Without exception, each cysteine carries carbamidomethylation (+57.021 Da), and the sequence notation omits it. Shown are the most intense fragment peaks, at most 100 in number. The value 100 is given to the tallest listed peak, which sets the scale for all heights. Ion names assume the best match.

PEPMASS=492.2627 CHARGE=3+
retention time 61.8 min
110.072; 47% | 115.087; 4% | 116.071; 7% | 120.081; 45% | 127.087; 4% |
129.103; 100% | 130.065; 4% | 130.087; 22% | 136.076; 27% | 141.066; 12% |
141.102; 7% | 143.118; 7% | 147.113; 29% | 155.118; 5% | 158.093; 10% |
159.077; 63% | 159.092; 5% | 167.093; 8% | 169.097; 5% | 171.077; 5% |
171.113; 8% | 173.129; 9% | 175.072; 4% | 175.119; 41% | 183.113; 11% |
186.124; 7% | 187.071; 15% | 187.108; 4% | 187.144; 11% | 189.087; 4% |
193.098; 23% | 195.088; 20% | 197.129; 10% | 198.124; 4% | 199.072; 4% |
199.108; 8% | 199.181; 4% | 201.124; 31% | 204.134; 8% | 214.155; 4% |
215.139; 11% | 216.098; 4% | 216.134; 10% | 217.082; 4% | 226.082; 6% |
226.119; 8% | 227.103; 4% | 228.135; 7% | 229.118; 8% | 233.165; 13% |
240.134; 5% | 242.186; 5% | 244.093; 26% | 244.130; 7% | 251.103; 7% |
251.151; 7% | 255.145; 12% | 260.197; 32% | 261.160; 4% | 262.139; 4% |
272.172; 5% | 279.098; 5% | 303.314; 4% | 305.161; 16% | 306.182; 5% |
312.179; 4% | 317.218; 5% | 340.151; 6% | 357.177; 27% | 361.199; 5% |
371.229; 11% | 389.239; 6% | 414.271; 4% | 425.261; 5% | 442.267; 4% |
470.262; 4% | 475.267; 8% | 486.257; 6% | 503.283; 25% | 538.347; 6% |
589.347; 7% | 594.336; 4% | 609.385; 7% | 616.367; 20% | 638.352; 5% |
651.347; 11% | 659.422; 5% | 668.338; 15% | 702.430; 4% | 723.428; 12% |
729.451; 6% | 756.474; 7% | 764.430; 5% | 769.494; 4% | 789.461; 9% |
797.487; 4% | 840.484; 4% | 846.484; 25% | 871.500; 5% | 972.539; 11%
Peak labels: 129.103 y1-H2O, 130.087 y1-NH3, 147.113 y1, 159.077 a2, 187.071 b2, 242.186 y2-H2O, 260.197 y2, 357.177 DQL internal, 371.229 y3-H2O, 389.239 y3, 470.262 DQLI internal, 486.257 precursor-H2O+++, 503.283 y4, 594.336 y10++, 616.367 y5, 729.451 y6, 840.484 y7-NH3, 972.539 y8
What it could be:
  DATSKDQLINELK: near certain
Modified residues: none; Chemical formula: C62H107N17O24; Theoretical neutral mass: 1473.7675 Da; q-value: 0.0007; From protein: Golgin subfamily A member 3 (Golga3, P55937); Protein positions: 854-866; Organism: Mus musculus; Neutral mass: 1473.766 Da

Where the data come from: The sample was taken from Mus musculus. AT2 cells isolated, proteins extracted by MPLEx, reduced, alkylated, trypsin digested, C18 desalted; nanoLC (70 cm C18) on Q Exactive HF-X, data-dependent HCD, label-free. Sample details: strain: C57BL/6J; material: isolated lung alveolar type 2 cells; genotype: Sftpc I73T knock-in with Emc3 deletion in AT2 cells (I73T/CreERT;Emc3 flox/flox). The proteins had been digested by trypsin. Fragmentation type: HCD.